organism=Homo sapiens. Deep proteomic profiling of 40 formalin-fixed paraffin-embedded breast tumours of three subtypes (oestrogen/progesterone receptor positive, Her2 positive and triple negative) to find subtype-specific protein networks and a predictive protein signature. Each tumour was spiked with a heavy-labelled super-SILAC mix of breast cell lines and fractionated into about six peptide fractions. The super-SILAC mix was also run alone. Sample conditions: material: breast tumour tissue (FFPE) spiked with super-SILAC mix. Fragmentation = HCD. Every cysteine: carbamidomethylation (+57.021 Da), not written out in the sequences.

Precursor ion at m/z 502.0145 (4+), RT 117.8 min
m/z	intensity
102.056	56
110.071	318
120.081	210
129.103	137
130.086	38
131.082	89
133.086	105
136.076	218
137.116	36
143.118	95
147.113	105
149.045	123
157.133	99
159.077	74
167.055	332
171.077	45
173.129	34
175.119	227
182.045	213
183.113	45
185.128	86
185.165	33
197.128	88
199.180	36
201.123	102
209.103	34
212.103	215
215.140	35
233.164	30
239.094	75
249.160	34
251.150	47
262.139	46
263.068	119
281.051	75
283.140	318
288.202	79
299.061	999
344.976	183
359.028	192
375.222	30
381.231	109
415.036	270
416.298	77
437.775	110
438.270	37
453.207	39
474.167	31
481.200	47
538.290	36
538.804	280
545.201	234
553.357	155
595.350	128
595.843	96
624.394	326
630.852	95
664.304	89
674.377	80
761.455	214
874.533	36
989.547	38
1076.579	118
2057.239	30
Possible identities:
* DM[Oxidation]PNALSALSDLHAHKLR: 99%
Theoretical neutral mass: 2004.0211 Da
Cleavages seen: 15 of 17
Species: Homo sapiens
Fragment ions: 110.071 imm. H | 175.119 y1 | 263.068 b2 | 283.140 int. PNA | 288.202 y2 | 381.231 y6++ | 416.298 y3 | 437.775 y7++ | 453.207 int. SDLH | 474.167 b4 | 538.804 y9++ | 545.201 b5 | 553.357 y4 | 595.350 y10++ | 624.394 y5 | 630.852 y11++ | 674.377 y12++ | 761.455 y6 | 874.533 y7 | 989.547 y8 | 1076.579 y9